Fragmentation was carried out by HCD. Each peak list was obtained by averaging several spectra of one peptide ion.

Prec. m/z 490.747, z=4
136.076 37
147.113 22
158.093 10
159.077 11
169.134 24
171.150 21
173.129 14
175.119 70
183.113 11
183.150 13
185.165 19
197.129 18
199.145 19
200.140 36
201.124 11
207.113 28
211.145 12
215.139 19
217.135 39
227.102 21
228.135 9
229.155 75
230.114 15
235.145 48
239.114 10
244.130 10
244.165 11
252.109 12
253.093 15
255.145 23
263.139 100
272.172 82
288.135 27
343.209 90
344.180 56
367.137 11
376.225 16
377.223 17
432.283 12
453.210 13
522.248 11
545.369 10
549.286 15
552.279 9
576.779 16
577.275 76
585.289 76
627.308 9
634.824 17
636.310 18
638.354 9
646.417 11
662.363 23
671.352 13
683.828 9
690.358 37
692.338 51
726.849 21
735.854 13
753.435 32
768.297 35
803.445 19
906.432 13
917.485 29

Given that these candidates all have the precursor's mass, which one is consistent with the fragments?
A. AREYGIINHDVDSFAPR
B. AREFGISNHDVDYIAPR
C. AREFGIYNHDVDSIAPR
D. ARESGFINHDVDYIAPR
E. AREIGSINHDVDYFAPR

A. The matched b and y ions number 13 for A, 3 for B, 3 for C, 3 for D and 4 for E.

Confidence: 99%
Peak assignments:
  175.119 y1
  272.172 y2
  343.209 y3
  692.338 y6
  906.432 y8
  522.248 y9²⁺
  577.275 b5
  690.358 b6
  803.445 b7
  917.485 b8
  585.289 b10²⁺
  634.824 b11²⁺
  735.854 b13²⁺
  158.093 y1-NH3
  255.145 y2-NH3
  576.779 b10-NH3²⁺
  683.828 b12-NH3²⁺
  726.849 b13-H2O²⁺
  549.286 a5
  662.363 a6
  200.140 int. IN-CO
  228.135 int. IN
  252.109 int. NH
  253.093 int. HD
  367.137 int. NHD
  136.076 Imm-Y